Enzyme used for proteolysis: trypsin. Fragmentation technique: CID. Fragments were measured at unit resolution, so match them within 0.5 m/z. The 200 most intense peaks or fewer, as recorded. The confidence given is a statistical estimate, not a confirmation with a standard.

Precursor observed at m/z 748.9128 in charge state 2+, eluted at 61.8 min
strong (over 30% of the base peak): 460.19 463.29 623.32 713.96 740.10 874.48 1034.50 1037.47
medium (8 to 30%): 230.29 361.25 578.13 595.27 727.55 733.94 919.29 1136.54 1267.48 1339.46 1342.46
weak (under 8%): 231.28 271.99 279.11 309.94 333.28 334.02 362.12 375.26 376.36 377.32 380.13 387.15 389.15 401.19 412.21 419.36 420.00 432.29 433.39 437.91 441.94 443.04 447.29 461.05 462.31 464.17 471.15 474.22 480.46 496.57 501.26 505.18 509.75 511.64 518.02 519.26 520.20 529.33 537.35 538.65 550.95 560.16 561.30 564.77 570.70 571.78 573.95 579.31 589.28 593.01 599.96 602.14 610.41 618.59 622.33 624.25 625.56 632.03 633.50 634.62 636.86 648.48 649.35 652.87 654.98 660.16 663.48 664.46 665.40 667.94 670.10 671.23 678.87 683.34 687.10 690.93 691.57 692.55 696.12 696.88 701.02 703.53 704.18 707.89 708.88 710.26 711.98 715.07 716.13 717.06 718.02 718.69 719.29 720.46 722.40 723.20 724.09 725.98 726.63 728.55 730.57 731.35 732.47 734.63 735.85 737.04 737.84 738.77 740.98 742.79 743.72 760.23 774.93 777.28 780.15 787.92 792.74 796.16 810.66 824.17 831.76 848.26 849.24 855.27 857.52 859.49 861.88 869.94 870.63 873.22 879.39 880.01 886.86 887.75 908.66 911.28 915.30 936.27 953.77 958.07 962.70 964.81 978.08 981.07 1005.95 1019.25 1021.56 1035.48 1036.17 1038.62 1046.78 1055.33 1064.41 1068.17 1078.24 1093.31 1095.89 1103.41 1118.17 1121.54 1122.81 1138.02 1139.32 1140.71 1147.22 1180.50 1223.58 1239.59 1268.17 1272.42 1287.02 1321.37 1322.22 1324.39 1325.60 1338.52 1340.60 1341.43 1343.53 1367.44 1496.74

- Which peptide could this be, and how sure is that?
  #1 [TMT6plex]-MVYPQADSK[TMT6plex] (confidence 0.99)

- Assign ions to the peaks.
  333.28: a1 | 361.25: b1 | 362.12: b1 isotope | 376.36: y1 | 377.32: y1 isotope | 432.29: a2 | 437.91: y6^2+ | 460.19: b2 | 461.05: b2 isotope | 463.29: y2 | 464.17: y2 isotope | 519.26: y7^2+ | 578.13: y3 | 579.31: y3 isotope | 595.27: a3 | 623.32: b3 | 624.25: b3 isotope | 649.35: y4 | 740.10: parent-18^2+ | 777.28: y5 | 848.26: b5 | 849.24: b5 isotope | 874.48: y6 | 919.29: b6 | 1034.50: b7 | 1035.48: b7 isotope | 1037.47: y7 | 1038.62: y7 isotope | 1121.54: b8 | 1136.54: y8

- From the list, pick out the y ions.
  y1, y2, y3, y4, y5, y6, y7 and y8.

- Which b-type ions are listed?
  b1, b2, b3, b5, b6, b7 and b8.